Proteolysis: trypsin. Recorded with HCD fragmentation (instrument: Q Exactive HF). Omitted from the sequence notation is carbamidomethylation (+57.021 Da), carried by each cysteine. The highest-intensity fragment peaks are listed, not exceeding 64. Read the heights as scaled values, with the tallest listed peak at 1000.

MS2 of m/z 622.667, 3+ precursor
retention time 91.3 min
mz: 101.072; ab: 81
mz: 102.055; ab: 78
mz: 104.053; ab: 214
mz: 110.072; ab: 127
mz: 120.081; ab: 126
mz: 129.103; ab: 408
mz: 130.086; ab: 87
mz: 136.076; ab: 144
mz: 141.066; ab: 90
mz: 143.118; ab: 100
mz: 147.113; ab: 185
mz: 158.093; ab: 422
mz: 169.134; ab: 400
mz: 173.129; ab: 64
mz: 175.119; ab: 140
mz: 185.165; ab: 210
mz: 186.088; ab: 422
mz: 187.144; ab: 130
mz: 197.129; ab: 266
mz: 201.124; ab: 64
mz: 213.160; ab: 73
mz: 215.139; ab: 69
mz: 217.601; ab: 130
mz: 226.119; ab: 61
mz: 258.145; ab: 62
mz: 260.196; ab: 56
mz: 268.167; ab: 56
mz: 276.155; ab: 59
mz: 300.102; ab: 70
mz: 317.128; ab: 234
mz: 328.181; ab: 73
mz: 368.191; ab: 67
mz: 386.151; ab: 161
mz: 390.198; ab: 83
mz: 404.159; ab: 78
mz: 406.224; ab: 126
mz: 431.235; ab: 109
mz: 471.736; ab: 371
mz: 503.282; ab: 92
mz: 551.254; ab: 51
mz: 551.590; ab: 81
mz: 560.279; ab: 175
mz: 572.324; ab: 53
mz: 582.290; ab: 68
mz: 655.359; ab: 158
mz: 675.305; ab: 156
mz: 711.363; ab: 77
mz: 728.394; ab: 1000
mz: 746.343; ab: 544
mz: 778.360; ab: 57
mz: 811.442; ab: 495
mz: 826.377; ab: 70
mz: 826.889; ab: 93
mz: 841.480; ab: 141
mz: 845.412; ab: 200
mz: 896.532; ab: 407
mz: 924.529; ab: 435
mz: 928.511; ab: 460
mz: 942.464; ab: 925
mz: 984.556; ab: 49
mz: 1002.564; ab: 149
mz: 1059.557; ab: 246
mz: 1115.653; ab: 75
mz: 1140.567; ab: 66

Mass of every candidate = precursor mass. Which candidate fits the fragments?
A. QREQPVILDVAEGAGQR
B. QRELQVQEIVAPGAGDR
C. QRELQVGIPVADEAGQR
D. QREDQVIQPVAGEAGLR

Answer: C (QRELQVGIPVADEAGQR). Matches (b and y ions) = 2 for A, 3 for B, 13 for C and 1 for D.

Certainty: 99%
Fragment annotation: y1 175.119, y4 431.235, y5 560.279, y6 675.305, y7 746.343, y8 845.412, y9 942.464, y9++ 471.736, b5 655.359, b5++ 328.181, b7 811.442, b7++ 406.224, b8 924.529, y1-NH3 158.093, a1 101.072, a8 896.532, int. GIP 268.167, immonium E 102.055
Another precursor seems to contribute: NAMSLPQLNEK [z=2] - y1 147.113, b2 186.088, y2 276.155, b3 317.128, y3 390.198, b4 404.159, y4 503.282, y6 728.394, y7 841.480, y8 928.511, y9 1059.557